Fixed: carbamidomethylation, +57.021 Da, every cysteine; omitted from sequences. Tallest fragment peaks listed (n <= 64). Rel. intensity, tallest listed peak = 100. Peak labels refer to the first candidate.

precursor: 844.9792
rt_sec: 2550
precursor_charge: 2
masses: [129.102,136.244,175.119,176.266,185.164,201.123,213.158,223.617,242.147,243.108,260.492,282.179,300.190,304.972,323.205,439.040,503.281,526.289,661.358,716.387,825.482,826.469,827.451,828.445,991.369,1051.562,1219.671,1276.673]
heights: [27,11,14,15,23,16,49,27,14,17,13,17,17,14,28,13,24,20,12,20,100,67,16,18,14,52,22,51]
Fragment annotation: y5 (503.281), y8 (825.482), y10 (1051.562), y10^2 (526.289), y12 (1219.671), y13 (1276.673), b2 (213.158), b3 (300.190), y1-H2O (129.102), b3-H2O (282.179), a2 (185.164), internal LS (201.123), internal PPK (323.205)
ID: VLSLGPAPEPPKPATSK (fairly high, 90%)
PTMs: none; Chemical formula: C77H129N19O23; Precursor mass error: -4.2 ppm; Bond coverage: 7 of 16; Residues the ladder does not order: V1-L2, P6-A7, P8-E9, P10-K12, P13-K17

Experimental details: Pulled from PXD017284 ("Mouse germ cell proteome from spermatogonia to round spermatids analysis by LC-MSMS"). The sample material stems from Mus musculus. Sample conditions: material: male germ cells; fraction: fraction 5. Proteins were proteolysed with trypsin. Spectra were acquired by HCD fragmentation; the instrument was Q Exactive HF.